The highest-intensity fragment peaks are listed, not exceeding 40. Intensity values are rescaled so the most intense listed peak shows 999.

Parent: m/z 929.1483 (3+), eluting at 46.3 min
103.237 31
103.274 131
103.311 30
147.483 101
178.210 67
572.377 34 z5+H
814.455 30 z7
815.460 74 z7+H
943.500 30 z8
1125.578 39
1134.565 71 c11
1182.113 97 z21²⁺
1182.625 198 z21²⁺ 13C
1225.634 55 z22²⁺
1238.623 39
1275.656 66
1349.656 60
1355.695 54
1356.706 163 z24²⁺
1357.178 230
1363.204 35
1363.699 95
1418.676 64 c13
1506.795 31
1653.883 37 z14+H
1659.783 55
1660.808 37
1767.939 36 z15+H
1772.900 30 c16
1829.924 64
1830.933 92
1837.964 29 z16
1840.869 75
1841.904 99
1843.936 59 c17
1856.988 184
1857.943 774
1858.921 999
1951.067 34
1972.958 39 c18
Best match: GYVSNISNPANFHIQLAENESVIIR (confidence 90%)
PTMs: none; Elemental formula: C123H193N35O39; Theoretical neutral mass: 2784.4195 Da; Precursor error: +1.3 ppm; Matched intensity: 23%; Bond coverage: 9 of 24; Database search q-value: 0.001

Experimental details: Conditions of this sample: run type: standard; material: synthetic tryptic peptide pool. Acquisition details: instrument Orbitrap Fusion ETD, fragmentation ETD. These are synthetic peptides, not a digest.